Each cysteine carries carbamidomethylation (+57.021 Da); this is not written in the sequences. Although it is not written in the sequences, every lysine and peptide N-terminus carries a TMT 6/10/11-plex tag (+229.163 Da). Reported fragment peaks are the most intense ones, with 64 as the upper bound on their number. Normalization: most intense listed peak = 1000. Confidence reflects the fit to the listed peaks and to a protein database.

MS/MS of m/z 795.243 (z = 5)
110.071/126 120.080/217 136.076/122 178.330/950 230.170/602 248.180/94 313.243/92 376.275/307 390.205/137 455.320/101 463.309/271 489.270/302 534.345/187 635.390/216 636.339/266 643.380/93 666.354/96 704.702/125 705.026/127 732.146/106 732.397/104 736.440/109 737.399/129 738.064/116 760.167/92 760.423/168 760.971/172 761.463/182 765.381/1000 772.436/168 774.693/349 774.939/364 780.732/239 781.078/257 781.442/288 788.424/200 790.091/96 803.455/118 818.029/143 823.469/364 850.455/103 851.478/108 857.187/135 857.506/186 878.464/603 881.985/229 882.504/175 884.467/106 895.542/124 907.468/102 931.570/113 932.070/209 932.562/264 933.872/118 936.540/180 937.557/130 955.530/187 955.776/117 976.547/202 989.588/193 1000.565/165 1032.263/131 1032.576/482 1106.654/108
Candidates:
  CVFELPAENDKPHDVEINKIISTTASK (secure, 99%)
Mods: only the fixed ones
Formula: C165[13C]16H295N39[15N]4O53S
Monoisotopic mass: 3971.1849 Da
Share of listed intensity explained: 41%
Cleavages seen: 14 of 26
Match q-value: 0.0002
Protein: Vesicle-associated membrane protein-associated protein B/C (VAPB, O95292)
Residues: 121-147
Measured neutral mass: 3971.179 Da
Stretches of unproven order: P6-D14, V15-I17, N18-I20
Fragment annotation:
110.071/126 [imm. H] 120.080/217 [imm. F] 136.076/122 [?] 178.330/950 [?] 230.170/602 [tag ion] 248.180/94 [?] 313.243/92 [?] 376.275/307 [y1] 390.205/137 [b1] 455.320/101 [?] 463.309/271 [y2] 489.270/302 [b2] 534.345/187 [y3] 635.390/216 [y4] 636.339/266 [b3] 643.380/93 [?] 666.354/96 [?] 704.702/125 [?] 705.026/127 [?] 732.146/106 [?] 732.397/104 [?] 736.440/109 [y5] 737.399/129 [?] 738.064/116 [?] 760.167/92 [?] 760.423/168 [?] 760.971/172 [y10++] 761.463/182 [?] 765.381/1000 [b4] 772.436/168 [?] 774.693/349 [?] 774.939/364 [?] 780.732/239 [?] 781.078/257 [?] 781.442/288 [?] 788.424/200 [?] 790.091/96 [?] 803.455/118 [?] 818.029/143 [?] 823.469/364 [y6] 850.455/103 [?] 851.478/108 [?] 857.187/135 [?] 857.506/186 [?] 878.464/603 [b5] 881.985/229 [?] 882.504/175 [?] 884.467/106 [int PAENDK] 895.542/124 [?] 907.468/102 [?] 931.570/113 [y13++] 932.070/209 [y13++ M+1] 932.562/264 [?] 933.872/118 [?] 936.540/180 [y7] 937.557/130 [?] 955.530/187 [?] 955.776/117 [?] 976.547/202 [?] 989.588/193 [?] 1000.565/165 [?] 1032.263/131 [y22+++] 1032.576/482 [?] 1106.654/108 [?]

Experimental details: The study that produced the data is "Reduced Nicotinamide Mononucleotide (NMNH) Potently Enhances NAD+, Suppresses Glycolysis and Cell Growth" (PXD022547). The material is from Homo sapiens. The sample: material: cultured cells. Digested with trypsin. Spectra were recorded on Orbitrap Fusion Lumos using HCD fragmentation.